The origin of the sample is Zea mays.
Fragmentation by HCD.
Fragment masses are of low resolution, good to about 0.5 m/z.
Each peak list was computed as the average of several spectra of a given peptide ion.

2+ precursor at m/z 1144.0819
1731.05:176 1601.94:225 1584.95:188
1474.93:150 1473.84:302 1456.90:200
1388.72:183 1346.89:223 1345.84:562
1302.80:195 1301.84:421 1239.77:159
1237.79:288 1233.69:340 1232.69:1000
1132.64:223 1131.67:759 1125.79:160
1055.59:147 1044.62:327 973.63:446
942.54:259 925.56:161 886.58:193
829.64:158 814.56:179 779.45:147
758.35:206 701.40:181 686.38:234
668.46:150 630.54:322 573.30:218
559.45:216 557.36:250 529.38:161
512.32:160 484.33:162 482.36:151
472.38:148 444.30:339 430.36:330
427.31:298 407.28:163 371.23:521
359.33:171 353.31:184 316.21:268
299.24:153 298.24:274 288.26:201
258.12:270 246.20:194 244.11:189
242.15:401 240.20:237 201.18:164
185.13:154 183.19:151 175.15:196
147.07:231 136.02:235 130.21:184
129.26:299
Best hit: LQEWEQQLTSASQQAEALVK
Match probability: 99%
Modifications: none
Formula: C99H159N27O35
Residues whose order the peaks leave open: L1-Q2
Explained peaks:
y1-18	129.26
y1	147.07
b2	242.15
y2	246.20
b3-18	353.31
y3	359.33
b3	371.23
y4	430.36
a4	529.38
b4	557.36
y5	559.45
y6	630.54
b5-18	668.46
b5	686.38
y7	758.35
b6	814.56
y8	886.58
b7-17	925.56
b7	942.54
y9	973.63
y10	1044.62
b8	1055.59
y11	1131.67
y11 isotope	1132.64
y12	1232.69
y12 isotope	1233.69
y13	1345.84
y13 isotope	1346.89
y14-17	1456.90
y14	1473.84
y14 isotope	1474.93
y15-17	1584.95
y15	1601.94
y16	1731.05